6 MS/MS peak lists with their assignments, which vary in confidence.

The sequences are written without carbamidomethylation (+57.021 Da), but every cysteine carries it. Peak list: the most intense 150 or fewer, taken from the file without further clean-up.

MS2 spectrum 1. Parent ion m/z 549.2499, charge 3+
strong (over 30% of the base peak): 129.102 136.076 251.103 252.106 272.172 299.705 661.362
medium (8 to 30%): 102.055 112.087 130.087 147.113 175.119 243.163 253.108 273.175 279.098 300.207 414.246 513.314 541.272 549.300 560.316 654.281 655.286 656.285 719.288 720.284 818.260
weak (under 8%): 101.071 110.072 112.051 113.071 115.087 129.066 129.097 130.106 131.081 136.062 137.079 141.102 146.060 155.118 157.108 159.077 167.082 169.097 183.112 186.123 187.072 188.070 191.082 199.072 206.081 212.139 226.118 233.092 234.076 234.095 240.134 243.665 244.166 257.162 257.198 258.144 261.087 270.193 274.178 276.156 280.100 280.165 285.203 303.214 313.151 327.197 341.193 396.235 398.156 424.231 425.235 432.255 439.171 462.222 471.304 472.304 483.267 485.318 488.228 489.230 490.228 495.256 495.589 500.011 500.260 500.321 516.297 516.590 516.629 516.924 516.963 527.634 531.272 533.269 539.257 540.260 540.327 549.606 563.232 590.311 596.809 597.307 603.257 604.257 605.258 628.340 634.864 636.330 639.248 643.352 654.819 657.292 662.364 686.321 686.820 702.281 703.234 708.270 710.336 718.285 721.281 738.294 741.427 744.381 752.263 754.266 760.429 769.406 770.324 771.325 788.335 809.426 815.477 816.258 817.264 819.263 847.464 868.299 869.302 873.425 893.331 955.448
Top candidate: RLS[+79.9663]SDCSVTQERK 55%; or RLSS[+79.9663]DCSVTQERK 40%
Source protein: Serine/threonine-protein kinase Nek4 (NEK4, P51957)
Residues: 659-671
Precursor neutral mass: 1644.728 Da
Fragment annotation, taking the likeliest candidate:
  101.07 immonium Q
  102.06 immonium E
  112.09 immonium R-NH3
  129.10 y1-H2O
  130.09 y1-NH3
  130.11 y1-H2O 13C
  147.11 y1
  270.19 b2
  285.20 y2-H2O
  303.21 y2
  414.25 y3-H2O
  424.23 y7++
  432.26 y3
  516.59 p-H3PO4+++
  516.92 p-H3PO4+++ 13C
  541.27 b5-H3PO4
  560.32 y4
  639.25 b5
  643.35 y5-H2O
  661.36 y5
  662.36 y5 13C
  760.43 y6
  788.34 b7-H3PO4
  847.46 y7
  868.30 b7-H2O
  869.30 b7-H2O 13C

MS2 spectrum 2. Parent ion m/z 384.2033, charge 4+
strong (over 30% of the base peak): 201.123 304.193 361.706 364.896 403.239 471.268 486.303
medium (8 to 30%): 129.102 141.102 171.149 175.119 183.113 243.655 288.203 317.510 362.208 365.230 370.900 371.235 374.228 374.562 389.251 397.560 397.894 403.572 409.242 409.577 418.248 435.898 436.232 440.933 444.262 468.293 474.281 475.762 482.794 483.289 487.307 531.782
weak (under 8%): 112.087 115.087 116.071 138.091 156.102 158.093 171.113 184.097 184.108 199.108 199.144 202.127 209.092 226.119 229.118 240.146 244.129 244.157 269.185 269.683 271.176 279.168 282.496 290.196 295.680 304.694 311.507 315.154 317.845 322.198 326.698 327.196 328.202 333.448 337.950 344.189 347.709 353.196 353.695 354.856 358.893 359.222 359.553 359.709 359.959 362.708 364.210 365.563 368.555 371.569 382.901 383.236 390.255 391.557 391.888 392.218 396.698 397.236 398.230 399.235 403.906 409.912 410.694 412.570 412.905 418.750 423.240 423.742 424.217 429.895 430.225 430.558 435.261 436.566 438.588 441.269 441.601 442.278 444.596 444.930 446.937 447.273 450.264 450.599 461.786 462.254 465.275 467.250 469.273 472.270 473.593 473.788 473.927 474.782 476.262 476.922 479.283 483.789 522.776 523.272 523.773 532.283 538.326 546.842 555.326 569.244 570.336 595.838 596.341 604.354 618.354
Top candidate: DLDKPRRS[+79.9663]PTLR 99%
Source protein: Pre-mRNA-splicing factor 38A (PRPF38A, Q8NAV1)
Residues: 219-230
Precursor neutral mass: 1532.784 Da
Fragment annotation:
  112.09 immonium R-NH3
  158.09 y1-NH3
  171.11 PT-CO internal
  175.12 y1
  199.11 PT internal
  201.12 a2
  202.13 a2 13C
  229.12 b2
  243.66 y4++
  244.13 DK internal
  244.16 y4++ 13C
  271.18 y2-NH3
  288.20 y2
  354.86 y8+++
  359.71 p-H3PO4++++
  359.96 p-H3PO4++++ 13C
  371.24 y3-H2O
  389.25 y3
  390.26 y3 13C
  397.56 y9+++
  397.89 y9+++ 13C
  398.23 y9+++ 13C2
  435.90 y10+++
  436.23 y10+++ 13C
  436.57 y10+++ 13C2
  468.29 y4-H2O
  469.27 y4-NH3
  473.59 y11+++
  473.93 y11+++ 13C
  475.76 b8-H3PO4++
  476.26 b8-H3PO4++ 13C
  482.79 y8-H3PO4++
  483.29 y8-H3PO4++ 13C
  483.79 y8-H3PO4++ 13C2
  486.30 y4
  487.31 y4 13C
  522.78 y8-H2O++
  523.27 y8-H2O++ 13C
  523.77 y8-H2O++ 13C2
  531.78 y8++
  532.28 y8++ 13C
  546.84 y9-H3PO4++
  555.33 y5-H3PO4
  604.35 y10-H3PO4++

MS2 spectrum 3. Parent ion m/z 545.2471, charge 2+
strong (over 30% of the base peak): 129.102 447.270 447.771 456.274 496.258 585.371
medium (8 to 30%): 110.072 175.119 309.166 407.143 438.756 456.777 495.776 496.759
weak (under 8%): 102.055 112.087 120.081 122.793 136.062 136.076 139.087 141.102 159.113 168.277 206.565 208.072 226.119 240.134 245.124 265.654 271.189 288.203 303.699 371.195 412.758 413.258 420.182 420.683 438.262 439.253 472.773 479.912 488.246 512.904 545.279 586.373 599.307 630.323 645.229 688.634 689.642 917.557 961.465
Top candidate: unidentified
Precursor neutral mass: 1088.480 Da

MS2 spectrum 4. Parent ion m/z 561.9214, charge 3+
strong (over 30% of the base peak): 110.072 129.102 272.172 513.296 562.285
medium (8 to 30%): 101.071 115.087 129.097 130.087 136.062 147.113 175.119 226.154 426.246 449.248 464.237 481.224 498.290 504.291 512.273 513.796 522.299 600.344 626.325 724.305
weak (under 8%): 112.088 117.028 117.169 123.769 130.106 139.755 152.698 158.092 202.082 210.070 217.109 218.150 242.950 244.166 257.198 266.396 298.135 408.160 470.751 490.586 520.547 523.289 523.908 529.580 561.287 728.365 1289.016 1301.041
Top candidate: no confident match
Precursor neutral mass: 1682.742 Da

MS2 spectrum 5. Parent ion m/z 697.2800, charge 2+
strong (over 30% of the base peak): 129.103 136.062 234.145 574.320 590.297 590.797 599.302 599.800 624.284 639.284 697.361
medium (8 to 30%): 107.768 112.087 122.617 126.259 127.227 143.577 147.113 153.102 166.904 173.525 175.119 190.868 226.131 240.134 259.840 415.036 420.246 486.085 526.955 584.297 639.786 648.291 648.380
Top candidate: unidentified
Precursor neutral mass: 1392.545 Da

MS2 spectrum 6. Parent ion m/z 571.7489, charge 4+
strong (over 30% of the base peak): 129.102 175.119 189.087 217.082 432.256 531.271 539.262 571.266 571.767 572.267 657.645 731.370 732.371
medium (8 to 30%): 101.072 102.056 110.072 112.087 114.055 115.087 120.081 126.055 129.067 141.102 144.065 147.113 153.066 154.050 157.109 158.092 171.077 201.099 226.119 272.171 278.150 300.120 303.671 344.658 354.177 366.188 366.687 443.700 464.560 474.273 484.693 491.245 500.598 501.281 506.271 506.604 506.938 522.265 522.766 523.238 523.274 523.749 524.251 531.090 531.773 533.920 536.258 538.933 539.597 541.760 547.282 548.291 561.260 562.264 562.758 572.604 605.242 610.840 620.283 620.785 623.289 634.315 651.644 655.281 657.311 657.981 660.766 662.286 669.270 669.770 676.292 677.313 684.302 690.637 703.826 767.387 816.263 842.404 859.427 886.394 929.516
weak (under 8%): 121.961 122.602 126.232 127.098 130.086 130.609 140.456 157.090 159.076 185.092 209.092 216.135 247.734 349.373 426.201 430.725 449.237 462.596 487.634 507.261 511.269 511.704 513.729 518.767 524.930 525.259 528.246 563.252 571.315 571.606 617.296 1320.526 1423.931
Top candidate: not identified
Precursor neutral mass: 2282.966 Da

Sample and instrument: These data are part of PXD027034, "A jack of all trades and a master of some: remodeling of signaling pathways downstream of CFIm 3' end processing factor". The sample was sourced from Homo sapiens. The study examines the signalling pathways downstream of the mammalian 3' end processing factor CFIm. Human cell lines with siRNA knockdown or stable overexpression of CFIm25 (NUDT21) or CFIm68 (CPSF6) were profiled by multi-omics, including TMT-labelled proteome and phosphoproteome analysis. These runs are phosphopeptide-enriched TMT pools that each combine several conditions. Which instrument? Q Exactive HF.